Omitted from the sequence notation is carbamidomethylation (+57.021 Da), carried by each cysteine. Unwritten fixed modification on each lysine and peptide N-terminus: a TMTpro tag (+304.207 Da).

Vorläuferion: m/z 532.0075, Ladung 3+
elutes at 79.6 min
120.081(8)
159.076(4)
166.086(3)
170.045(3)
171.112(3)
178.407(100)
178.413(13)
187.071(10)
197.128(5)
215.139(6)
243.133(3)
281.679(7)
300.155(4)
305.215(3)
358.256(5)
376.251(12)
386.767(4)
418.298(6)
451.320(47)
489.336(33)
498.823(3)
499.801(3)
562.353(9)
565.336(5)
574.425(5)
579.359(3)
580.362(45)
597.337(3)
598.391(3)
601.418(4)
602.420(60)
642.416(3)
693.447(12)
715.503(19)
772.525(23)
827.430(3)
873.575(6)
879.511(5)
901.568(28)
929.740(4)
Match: ALILGELEK, probability 0.99
Modified residues: only the fixed ones
Elemental formula: C61[13C]14H130N12[15N]4O20
Monoisotopic mass: 1592.9998 Da
Bond coverage: 8 of 8
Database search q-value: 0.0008
Measured neutral mass: 1593.001 Da
Peaks accounted for: 451.32 y1, 580.36 y2, 693.45 y3, 879.51 y5, 376.25 b1, 489.34 b2, 602.42 b3, 715.50 b4, 772.53 b5, 901.57 b6, 562.35 y2-H2O, 281.68 y2-H2O²⁺, 574.43 a3, 873.58 a6, 159.08 internal-GE-CO, 171.11 internal-LG, 187.07 internal-GE, 215.14 internal-EL-CO, 243.13 internal-EL, 300.16 internal-LGE, 305.22 tag ion

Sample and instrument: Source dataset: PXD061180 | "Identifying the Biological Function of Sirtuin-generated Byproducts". Material from Homo sapiens was analysed. Sample conditions: strain: HCT116; material: cell lysate; extract: soluble fraction after 48-58 °C heat gradient; multiplexed treatments: water control, O-acetyl-ADP-ribose, ADP-ribose, nicotinamide, NAD, AMP (1 mM each). Digestion enzyme: trypsin. Recorded with HCD fragmentation (instrument: Orbitrap Fusion Lumos).